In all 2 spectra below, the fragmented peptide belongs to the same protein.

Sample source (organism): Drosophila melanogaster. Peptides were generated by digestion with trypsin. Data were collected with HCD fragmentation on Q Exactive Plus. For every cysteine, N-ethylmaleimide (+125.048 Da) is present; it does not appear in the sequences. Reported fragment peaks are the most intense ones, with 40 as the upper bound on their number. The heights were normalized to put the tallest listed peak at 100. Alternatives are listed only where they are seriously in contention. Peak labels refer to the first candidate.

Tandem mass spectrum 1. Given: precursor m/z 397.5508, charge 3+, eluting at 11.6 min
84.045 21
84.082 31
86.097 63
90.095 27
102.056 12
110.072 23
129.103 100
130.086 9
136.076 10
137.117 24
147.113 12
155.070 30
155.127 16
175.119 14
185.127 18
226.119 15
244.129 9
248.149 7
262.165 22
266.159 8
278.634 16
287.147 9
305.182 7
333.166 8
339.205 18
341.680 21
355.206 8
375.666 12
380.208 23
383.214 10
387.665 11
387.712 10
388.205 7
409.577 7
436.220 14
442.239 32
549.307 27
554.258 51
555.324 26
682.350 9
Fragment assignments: 155.127 (y1); 355.206 (y3); 442.239 (y4); 555.324 (y5); 266.159 (b2); 137.117 (y1-18); 248.149 (b2-18); 102.056 (a1); 84.045 (imm(E-18)); 86.097 (imm(L/I))
Sequence: EK[+8.0142]GNQALSAEK[+8.0142]
Estimated confidence: very strong
Other possibilities: none close

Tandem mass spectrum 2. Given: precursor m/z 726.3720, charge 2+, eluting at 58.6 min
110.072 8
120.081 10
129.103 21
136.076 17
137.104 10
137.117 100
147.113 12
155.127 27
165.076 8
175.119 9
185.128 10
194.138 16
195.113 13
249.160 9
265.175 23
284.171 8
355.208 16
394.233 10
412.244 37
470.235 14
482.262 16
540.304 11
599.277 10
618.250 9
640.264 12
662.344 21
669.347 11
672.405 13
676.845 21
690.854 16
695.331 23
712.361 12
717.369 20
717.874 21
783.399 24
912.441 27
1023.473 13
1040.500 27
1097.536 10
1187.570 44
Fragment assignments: 155.127 (y1); 284.171 (y2); 355.208 (y3); 470.235 (y4); 599.277 (y5); 712.361 (y6); 783.399 (y7); 912.441 (y8); 1040.500 (y9); 1187.570 (y10); 662.344 (y11^2); 690.854 (y12^2); 265.175 (b3); 412.244 (b4); 540.304 (b5); 669.347 (b6); 1097.536 (b10); 137.117 (y1-18); 695.331 (y6-17); 1023.473 (y9-17); 394.233 (b4-18); 717.369 (precursor-18^2); 185.128 (internal AL); 194.138 (internal GK[+8.0142]); 120.081 (imm(F)); 717.874 (precursor-18^2 13C)
Sequence: AGK[+8.0142]FQEALEDAEK[+8.0142]
Estimated confidence: very strong
Other possibilities: none close

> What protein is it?
Stress-induced-phosphoprotein 1 (Stip1, Q9VPN5).

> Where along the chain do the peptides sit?
EKGNQALSAEK (9-19), AGKFQEALEDAEK (51-63).

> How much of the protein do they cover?
Residue count: 24 covered of 490 total (5%).